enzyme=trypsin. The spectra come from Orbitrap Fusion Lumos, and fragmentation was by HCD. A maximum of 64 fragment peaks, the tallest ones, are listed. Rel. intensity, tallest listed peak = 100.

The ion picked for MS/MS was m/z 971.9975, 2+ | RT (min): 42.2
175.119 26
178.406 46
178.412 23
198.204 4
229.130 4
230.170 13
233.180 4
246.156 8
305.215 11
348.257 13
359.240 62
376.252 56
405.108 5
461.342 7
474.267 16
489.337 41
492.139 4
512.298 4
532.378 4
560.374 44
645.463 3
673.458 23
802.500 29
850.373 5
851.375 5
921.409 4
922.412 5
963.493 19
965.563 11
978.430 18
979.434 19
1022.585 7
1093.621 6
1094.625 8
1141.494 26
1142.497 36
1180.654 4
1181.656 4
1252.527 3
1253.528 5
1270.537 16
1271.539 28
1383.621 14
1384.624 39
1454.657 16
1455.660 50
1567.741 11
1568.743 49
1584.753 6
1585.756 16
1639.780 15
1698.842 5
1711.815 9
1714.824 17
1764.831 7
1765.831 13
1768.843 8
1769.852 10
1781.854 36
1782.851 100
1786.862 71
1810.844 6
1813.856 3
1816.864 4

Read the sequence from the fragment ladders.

The neutral mass of the precursor (m/z 971.9975, 2+) is 1941.980 Da.

Reading from the C-terminal end, the y series starts at water plus a proton (19.018):
y1 175.119: +156.101 = R
y2 246.156: +71.037 = A
y3 359.240: +113.084 = L/I
y4 474.267: +115.027 = D
y(n) 850.373: +376.106 = residues not identified by this step
y(n) 921.409: +71.036 = A
y(n) 978.430: +57.021 = G
y(n) 1141.494: +163.064 = Y
y(n) 1270.537: +129.043 = E
y(n) 1383.621: +113.084 = L/I
y(n) 1454.657: +71.036 = A
y(n) 1567.741: +113.084 = L/I
Last y ion to MH+: 375.25 = A with the terminal +304.21

The b series is read from the N-terminus and starts from a proton (1.007):
b1 376.252: +375.245 = A with the terminal +304.21
b2 489.337: +113.085 = L/I
b3 560.374: +71.037 = A
b4 673.458: +113.084 = L/I
b5 802.500: +129.042 = E
b6 965.563: +163.063 = Y
b7 1022.585: +57.022 = G
b8 1093.621: +71.036 = A
b9 1180.654: +87.033 = S
b(n) 1584.753: +404.099 = residues not identified by this step
Between the last b ion and the whole peptide (MH+ - H2O): 340.22 = residues not identified by this step

Between the cleavages of b 1180.654 and y 474.267, by the precursor mass: 289.07 = maybe C(+57.02) + E; order not shown

What the steps support is [+304.2071]-ALALEYGAS<gap 289.07>DLAR; they leave the rest open. Any L could be I.

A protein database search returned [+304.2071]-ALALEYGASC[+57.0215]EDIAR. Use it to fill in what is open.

The gap of 289.07 is C[+57.0215]E, calculated 289.073.
The whole peptide comes to 1941.979 Da, against 1941.980 measured.

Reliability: almost certain
Ions assigned: y(1) +R (175.119) | y(2) +A (246.156) | y(3) +I (359.240) | y(4) +D (474.267) | y(7) +SC[+57.0215]E (850.373) | y(8) +A (921.409) | y(9) +G (978.430) | y(10) +Y (1141.494) | y(11) +E (1270.537) | y(12) +L (1383.621) | y(13) +A (1454.657) | y(14) +L (1567.741) | b(1) +[+304.2071]-A (376.252) | b(2) +L (489.337) | b(3) +A (560.374) | b(4) +L (673.458) | b(5) +E (802.500) | b(6) +Y (965.563) | b(7) +G (1022.585) | b(8) +A (1093.621) | b(9) +S (1180.654) | b(12) +C[+57.0215]ED (1584.753) | y(2)-NH3 (229.130) | y(11)-H2O (1252.527) | a(1) (348.257) | a(2) (461.342) | a(3) (532.378) | a(4) (645.463) | internal C[+57.0215]ED (405.108) | internal SC[+57.0215]ED (492.139) | intact tag (305.215) | y(7) isotope (851.375) | y(9) isotope (979.434) | b(8) isotope (1094.625) | y(10) isotope (1142.497) | b(9) isotope (1181.656) | y(11)-H2O isotope (1253.528)